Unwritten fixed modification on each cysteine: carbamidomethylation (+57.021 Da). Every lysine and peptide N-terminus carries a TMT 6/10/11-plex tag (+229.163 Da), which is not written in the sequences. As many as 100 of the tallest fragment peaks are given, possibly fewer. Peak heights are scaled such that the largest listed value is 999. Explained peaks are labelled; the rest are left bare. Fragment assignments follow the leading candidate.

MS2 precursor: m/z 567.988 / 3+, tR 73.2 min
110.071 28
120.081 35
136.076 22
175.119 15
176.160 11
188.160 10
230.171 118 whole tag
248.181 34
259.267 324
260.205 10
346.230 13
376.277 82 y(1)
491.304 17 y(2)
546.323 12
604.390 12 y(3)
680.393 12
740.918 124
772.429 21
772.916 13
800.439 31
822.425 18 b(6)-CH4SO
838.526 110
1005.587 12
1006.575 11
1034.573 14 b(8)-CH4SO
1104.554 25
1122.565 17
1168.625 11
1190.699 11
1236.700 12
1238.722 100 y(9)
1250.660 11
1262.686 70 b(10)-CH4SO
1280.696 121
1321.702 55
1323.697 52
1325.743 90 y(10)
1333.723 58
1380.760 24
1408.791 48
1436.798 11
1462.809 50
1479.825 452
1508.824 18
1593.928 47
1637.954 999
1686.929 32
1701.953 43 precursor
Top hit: M(ox)SASIEVLLDK plus a sodium ion in place of a proton (+21.982 Da), site not determined, outside chance

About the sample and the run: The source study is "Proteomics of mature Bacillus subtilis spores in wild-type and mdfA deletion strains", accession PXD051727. This sample is of Bacillus subtilis PY79 origin. Recorded for this sample: strain: PY79; material: mature spores; extract: high pH reversed-phase peptide fraction; fraction: 4. Proteolytic enzyme: trypsin. What were the spectra measured on? Orbitrap Fusion.